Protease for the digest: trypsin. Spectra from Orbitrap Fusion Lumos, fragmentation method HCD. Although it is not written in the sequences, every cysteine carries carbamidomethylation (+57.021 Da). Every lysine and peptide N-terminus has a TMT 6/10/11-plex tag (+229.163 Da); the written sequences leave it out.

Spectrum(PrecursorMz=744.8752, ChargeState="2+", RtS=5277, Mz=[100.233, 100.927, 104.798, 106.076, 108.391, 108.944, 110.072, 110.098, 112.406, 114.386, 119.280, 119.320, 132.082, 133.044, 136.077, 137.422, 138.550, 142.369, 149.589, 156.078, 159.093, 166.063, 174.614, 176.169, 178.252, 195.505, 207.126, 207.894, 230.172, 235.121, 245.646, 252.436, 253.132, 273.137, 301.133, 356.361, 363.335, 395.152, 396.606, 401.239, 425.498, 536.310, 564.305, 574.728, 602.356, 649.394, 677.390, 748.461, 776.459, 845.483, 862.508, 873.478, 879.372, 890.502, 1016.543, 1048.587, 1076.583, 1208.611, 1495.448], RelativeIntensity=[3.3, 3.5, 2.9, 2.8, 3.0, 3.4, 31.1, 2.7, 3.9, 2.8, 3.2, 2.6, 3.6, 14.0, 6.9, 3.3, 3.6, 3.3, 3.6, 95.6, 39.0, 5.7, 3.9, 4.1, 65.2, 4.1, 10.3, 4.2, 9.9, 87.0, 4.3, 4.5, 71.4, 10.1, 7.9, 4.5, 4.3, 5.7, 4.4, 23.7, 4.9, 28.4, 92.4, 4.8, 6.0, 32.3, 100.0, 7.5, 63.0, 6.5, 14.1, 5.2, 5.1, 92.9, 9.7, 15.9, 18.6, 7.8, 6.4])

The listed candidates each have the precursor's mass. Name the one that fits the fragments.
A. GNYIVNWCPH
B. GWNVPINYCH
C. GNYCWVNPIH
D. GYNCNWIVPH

Option A: GNYIVNWCPH.

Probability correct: 0.99
Identified fragments: 110.072 is imm H; 133.044 is imm C(cam); 136.077 is imm Y; 156.078 is y1; 159.093 is imm W; 230.172 is whole tag; 235.121 is y2-H2O; 253.132 is y2; 273.137 is int NW-CO; 301.133 is int NW; 395.152 is y3-H2O; 401.239 is b2; 536.310 is a3; 564.305 is b3; 649.394 is a4; 677.390 is b4; 748.461 is a5; 776.459 is b5; 862.508 is a6; 873.478 is b6-NH3; 890.502 is b6; 1048.587 is a7; 1076.583 is b7